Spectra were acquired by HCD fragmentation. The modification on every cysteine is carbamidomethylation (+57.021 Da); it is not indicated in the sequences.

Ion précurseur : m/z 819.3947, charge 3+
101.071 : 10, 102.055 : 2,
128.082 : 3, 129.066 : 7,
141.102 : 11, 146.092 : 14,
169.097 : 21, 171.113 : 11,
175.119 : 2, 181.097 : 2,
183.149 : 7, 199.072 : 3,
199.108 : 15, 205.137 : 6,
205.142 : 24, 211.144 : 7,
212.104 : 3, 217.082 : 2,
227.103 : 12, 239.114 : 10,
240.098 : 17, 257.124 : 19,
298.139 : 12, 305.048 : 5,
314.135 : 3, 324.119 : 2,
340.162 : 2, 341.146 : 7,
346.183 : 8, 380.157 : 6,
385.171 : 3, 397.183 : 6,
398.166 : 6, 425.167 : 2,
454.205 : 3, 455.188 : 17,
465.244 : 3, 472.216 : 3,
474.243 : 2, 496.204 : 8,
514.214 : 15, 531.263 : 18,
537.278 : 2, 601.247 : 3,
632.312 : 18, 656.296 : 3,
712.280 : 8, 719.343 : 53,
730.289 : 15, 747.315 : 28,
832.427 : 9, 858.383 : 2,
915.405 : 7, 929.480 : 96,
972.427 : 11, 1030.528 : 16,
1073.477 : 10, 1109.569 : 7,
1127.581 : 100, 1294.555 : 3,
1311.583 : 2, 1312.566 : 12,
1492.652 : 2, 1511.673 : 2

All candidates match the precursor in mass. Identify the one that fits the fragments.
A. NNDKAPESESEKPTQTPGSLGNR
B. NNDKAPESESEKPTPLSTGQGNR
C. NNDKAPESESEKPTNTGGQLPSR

Choose B, NNDKAPESESEKPTPLSTGQGNR. How many b and y ions match? 9 for A, 13 for B and 8 for C.

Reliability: 95%
Assigned peaks:
| m/z | ion |
|---|---|
| 101.071 | imm(Q) |
| 102.055 | imm(E) |
| 141.102 | int. AP-CO |
| 169.097 | int. AP |
| 171.113 | int. PT-CO |
| 175.119 | y1 |
| 181.097 | int. PT-H2O |
| 183.149 | int. PL-CO |
| 199.072 | int. ES-H2O |
| 199.108 | int. PT |
| 211.144 | int. PL |
| 217.082 | int. ES |
| 227.103 | int. PE |
| 298.139 | int. APE |
| 314.135 | int. PES |
| 346.183 | y3 |
| 385.171 | int. APES |
| 454.205 | b4-H2O |
| 455.188 | b4-NH3 |
| 465.244 | y9++ |
| 472.216 | b4 |
| 474.243 | y4 |
| 531.263 | y5 |
| 601.247 | b11++ |
| 632.312 | y6 |
| 656.296 | b12-H2O++ |
| 719.343 | y7 |
| 832.427 | y8 |
| 929.480 | y9 |
| 1030.528 | y10 |
| 1109.569 | y11-H2O |
| 1127.581 | y11 |
| 1311.583 | b12-H2O |
| 1312.566 | b12-NH3 |